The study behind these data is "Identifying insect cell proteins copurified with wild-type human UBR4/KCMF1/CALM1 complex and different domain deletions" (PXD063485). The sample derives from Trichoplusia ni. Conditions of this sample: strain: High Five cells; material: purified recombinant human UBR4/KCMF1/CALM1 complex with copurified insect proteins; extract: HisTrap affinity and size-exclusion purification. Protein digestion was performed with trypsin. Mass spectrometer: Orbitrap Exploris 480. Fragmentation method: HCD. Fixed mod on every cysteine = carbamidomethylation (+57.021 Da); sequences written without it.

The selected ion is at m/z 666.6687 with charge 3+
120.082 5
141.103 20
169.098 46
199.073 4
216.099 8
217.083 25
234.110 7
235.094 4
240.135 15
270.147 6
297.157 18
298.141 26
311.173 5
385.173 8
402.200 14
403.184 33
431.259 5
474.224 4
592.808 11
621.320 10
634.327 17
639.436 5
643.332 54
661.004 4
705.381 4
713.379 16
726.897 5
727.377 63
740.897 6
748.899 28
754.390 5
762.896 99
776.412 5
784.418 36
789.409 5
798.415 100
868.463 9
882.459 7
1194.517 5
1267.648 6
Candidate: DRIREEAAATATPAAAPAQ[+0.9840]S (likely); alternatively DRIREEAAATATPAAAPAQS as its M+1 isotope (unlikely)
The 1 Da shift has two readings: isotope or deamidation.
Species: Trichoplusia ni
Precursor neutral mass: 1996.984 Da
Fragment matches for the first candidate:
120.082 5 ?
141.103 20 internal PA-28
169.098 46 internal PA
199.073 4 ?
216.099 8 ?
217.083 25 y2-18
234.110 7 ?
235.094 4 y2
240.135 15 internal PAA
270.147 6 internal ATP
297.157 18 ?
298.141 26 internal PAQ[+0.9840]
311.173 5 internal PAAA
385.173 8 y4-18
402.200 14 ?
403.184 33 y4
431.259 5 ?
474.224 4 y5
592.808 11 b11^2+
621.320 10 ?
634.327 17 b12-18^2+
639.436 5 ?
643.332 54 b12^2+
661.004 4 ?
705.381 4 ?
713.379 16 ?
726.897 5 ?
727.377 63 b14^2+
740.897 6 ?
748.899 28 ?
754.390 5 b15-17^2+
762.896 99 b15^2+
776.412 5 ?
784.418 36 ?
789.409 5 b16-18^2+
798.415 100 b16^2+
868.463 9 ?
882.459 7 b18^2+
1194.517 5 ?
1267.648 6 b12-18